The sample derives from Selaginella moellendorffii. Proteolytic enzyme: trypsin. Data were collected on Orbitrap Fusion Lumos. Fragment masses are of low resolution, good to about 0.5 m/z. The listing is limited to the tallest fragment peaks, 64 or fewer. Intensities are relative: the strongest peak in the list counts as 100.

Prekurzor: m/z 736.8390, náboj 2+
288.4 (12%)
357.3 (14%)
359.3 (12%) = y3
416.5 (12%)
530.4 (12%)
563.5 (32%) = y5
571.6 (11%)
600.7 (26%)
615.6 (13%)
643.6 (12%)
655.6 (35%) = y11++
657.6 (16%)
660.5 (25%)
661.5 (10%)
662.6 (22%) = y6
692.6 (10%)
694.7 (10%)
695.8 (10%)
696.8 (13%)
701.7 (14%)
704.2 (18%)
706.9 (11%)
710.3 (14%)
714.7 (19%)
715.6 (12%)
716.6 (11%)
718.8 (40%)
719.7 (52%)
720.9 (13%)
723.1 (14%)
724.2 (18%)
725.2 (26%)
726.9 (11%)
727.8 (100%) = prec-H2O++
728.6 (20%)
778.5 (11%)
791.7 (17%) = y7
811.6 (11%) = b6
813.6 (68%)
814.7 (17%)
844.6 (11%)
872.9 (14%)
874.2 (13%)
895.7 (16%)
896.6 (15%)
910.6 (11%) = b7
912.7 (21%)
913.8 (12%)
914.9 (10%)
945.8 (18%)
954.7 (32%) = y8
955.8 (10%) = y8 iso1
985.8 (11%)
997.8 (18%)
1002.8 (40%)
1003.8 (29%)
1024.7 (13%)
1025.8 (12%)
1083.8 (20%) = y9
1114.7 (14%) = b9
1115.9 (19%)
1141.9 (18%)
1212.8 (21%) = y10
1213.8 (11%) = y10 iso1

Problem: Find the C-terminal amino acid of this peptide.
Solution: That is arginine (R).

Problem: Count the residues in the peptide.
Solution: It contains 12 residues.

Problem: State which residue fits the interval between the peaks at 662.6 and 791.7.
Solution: Delta = 129.1; match: glutamate (E) (residue mass 129.0).

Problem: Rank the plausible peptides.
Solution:
  YPEEYEVGFPSR: confident, 99%

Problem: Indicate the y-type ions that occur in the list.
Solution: y3, y5, y6, y7, y8, y9, y10 and y11.